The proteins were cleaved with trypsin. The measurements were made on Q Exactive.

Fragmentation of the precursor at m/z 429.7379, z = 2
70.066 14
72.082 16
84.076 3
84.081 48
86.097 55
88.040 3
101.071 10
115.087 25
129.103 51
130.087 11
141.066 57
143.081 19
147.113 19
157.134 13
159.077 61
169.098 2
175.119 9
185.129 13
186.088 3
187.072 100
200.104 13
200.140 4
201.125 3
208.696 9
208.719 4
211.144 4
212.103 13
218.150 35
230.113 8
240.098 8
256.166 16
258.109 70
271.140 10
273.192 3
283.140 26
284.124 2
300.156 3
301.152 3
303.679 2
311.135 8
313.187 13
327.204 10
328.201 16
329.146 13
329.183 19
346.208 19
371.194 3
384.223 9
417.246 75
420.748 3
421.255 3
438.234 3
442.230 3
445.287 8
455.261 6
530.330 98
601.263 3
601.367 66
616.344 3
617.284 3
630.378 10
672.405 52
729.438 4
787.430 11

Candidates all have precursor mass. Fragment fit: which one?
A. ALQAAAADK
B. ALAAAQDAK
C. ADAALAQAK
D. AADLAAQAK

C, namely ADAALAQAK. Number of matched b and y ions: 6 for A, 6 for B, 12 for C and 10 for D.

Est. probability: 99%
Explained peaks:
84.081: K-17 immonium
86.097: L/I immonium
88.040: D immonium
101.071: Q immonium
115.087: AA-28 internal
129.103: y1-18
130.087: y1-17
143.081: AA internal
147.113: y1
157.134: AL-28 internal
159.077: a2
185.129: AL internal
187.072: b2
200.104: AQ internal
200.140: y2-18
201.125: y2-17
218.150: y2
230.113: a3
240.098: b3-18
256.166: AAL internal
258.109: b3
271.140: AQA internal
301.152: a4
311.135: b4-18
313.187: LAQ internal
327.204: AALA internal
328.201: y3-18
329.146: b4
329.183: y3-17
346.208: y3
371.194: DAAL internal
384.223: ALAQ internal
417.246: y4
442.230: b5
530.330: y5
601.367: y6
672.405: y7
787.430: y8